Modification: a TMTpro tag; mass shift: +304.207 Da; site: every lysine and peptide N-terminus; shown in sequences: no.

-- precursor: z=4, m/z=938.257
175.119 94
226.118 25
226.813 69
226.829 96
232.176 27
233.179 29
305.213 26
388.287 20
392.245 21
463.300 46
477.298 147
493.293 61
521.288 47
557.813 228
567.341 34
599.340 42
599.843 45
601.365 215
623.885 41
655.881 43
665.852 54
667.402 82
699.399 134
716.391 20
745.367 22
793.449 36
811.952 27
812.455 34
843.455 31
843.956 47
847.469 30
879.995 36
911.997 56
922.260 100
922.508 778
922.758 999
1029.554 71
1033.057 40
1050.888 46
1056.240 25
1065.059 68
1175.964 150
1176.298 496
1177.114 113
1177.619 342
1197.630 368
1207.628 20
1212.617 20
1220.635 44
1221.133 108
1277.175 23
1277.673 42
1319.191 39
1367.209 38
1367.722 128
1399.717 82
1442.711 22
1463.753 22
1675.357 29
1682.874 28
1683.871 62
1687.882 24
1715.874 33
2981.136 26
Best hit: SEKPM[+15.9949]LSPQAELELLETDERLDALLER
Posterior probability: 99%
Could also be: none
Elemental formula: C150[13C]14H275N37[15N]4O55S; Calculated mass: 3749.0054 Da; Intensity explained: 30%; Cleavages seen: 16 of 26; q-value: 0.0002; Residues the ladder does not order: P4-M5, P8-Q9, L12-E13, L14-E16, T17-D18, R20-L21, A23-E26
Interpreted peaks: 175.119 = y1+, 601.365 = y5+, 716.391 = y6+, 493.293 = y8++, 557.813 = y9++, 665.852 = y11++, 843.455 = y14++, 1177.114 = y20++, 1220.635 = y21++, 1277.175 = y22++, 392.245 = b1+, 521.288 = b2+, 477.298 = b3++, 599.340 = b5++, 655.881 = b6++, 699.399 = b7++, 811.952 = b9++, 847.469 = b10++, 911.997 = b11++, 1033.057 = b13++, 812.455 = y7-NH3+, 1212.617 = y10-NH3+, 1442.711 = y12-NH3+, 922.260 = precursor-CH4SO++++, 305.213 = tag ion, 599.843 = b5++ M+1, 843.956 = y14++ M+1, 1221.133 = y21++ M+1, 1277.673 = y22++ M+1

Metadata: Protease: trypsin. Acquisition instrument: Orbitrap Fusion Lumos.